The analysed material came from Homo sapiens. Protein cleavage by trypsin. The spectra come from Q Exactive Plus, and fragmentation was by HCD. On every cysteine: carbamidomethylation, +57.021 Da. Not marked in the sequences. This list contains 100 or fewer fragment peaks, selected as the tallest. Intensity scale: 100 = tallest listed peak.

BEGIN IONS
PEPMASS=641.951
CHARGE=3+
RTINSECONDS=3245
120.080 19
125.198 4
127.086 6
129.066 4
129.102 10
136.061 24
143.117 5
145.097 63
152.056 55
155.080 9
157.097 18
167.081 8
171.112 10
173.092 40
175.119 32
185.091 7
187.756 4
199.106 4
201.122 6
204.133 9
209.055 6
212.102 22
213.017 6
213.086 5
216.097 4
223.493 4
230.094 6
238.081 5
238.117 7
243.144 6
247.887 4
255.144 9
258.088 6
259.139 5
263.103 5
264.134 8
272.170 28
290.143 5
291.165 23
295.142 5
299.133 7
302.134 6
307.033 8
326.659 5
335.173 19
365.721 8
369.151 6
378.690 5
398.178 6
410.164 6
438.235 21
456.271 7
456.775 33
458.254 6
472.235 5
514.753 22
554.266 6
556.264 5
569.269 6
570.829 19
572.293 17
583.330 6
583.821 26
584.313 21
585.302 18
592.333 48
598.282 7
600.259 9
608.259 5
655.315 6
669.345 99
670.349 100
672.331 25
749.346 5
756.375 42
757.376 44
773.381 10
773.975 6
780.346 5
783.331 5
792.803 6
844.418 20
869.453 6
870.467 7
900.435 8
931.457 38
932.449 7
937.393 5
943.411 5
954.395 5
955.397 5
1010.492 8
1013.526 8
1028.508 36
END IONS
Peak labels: 204.133 [y2], 291.165 [y3], 438.235 [y4], 585.302 [y5], 672.331 [y6], 773.381 [y7], 844.418 [y8], 931.457 [y9], 1028.508 [y10], 514.753 [y10²⁺], 173.092 [b2], 302.134 [b3], 129.102 [y1-H2O], 1010.492 [y10-H2O], 155.080 [b2-H2O], 600.259 [b6-H3PO4], 145.097 [a2], 120.080 [Imm-F]
Proposed sequence: TAESQT(+79.97)PTPSATSFFSGK [about even, 60%]; or TAESQTPT(+79.97)PSATSFFSGK [less likely, 20%]; or TAES(+79.97)QTPTPSATSFFSGK [less likely, 15%]
The doubt is over which residue is modified.
Organism: Homo sapiens